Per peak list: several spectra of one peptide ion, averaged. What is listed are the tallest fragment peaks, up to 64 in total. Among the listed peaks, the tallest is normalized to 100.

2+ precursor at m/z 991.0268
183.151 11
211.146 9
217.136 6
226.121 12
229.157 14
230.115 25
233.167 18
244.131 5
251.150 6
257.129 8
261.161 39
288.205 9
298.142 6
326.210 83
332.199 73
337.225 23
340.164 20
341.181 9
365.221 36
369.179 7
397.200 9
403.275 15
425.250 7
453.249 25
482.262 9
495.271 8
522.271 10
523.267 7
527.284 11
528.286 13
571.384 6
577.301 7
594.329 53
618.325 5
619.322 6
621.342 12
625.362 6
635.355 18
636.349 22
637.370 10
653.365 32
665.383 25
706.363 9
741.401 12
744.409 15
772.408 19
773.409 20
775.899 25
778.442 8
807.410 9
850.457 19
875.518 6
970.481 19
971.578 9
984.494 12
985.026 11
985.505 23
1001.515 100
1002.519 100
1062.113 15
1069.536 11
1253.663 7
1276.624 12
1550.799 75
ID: FLAVPAEALVYTMKGDQK (very likely)
Molecular formula: C91H145N21O26S
Share of listed intensity explained: 25%
Protein's organism: Escherichia coli
Peak assignments: 233.167: a2, 261.161: b2, 298.142: internal-PAE, 332.199: b3, 369.179: internal-PAEA, 482.262: internal-PAEAL, 618.325: y11-H2O²⁺, 706.363: y6, 775.899: y14²⁺, 807.410: y7, 970.481: y8, 1069.536: y9, 1253.663: y11, 1550.799: y14

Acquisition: Sample: Escherichia coli. Acquired with HCD fragmentation.